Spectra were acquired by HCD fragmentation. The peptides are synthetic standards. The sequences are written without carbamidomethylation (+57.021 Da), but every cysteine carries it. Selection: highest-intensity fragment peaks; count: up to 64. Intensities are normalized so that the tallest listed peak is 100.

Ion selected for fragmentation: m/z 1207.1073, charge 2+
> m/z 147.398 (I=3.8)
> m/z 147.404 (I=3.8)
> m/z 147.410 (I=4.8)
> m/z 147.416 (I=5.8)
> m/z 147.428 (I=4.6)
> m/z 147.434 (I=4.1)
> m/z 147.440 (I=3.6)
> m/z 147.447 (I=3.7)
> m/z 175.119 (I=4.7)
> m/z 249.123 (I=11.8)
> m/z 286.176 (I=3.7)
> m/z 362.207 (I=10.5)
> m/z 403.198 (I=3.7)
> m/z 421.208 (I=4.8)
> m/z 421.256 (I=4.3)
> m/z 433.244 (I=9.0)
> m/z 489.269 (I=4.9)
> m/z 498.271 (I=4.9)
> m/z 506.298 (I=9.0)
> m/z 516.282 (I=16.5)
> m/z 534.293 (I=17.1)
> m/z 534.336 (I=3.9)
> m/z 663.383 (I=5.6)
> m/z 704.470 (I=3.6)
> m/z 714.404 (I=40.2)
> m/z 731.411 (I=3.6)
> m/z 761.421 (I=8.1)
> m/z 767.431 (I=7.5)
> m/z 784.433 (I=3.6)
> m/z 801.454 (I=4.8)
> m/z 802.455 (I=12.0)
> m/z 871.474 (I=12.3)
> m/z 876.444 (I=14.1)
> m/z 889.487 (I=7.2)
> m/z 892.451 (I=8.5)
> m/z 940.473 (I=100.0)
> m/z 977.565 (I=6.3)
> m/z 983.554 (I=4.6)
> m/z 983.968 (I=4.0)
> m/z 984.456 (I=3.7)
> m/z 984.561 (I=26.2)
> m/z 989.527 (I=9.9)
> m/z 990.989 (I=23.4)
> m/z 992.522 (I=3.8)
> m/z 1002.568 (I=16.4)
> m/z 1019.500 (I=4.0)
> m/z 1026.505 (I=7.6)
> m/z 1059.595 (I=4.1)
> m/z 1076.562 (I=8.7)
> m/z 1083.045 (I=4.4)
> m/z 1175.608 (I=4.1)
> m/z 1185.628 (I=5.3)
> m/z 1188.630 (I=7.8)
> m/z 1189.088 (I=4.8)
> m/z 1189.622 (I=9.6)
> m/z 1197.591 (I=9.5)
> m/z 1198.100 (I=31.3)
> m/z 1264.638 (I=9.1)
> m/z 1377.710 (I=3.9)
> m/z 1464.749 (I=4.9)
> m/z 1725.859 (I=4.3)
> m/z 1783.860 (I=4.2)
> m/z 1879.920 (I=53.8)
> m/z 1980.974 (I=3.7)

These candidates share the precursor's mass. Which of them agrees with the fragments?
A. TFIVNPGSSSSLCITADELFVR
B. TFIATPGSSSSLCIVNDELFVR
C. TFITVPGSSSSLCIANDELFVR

(B)
Matching b and y ions: 8 for A, 19 for B and 10 for C.

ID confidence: 0.99
Peak annotations: y(1) 175.119 | y(3) 421.256 | y(4) 534.336 | y(5) 663.383 | y(7) 892.451 | y(10) 1264.638 | y(11) 1377.710 | y(12) 1464.749 | y(15) 1725.859 | y(17) 1879.920 | y(17)^2+ 940.473 | y(18) 1980.974 | y(18)^2+ 990.989 | y(19)^2+ 1026.505 | y(20)^2+ 1083.045 | b(2) 249.123 | b(3) 362.207 | b(4) 433.244 | b(5) 534.293 | b(5)-18 516.282 | a(5) 506.298 | precursor-18^2+ 1198.100 | internal-IAT 286.176 | internal-ELFV 489.269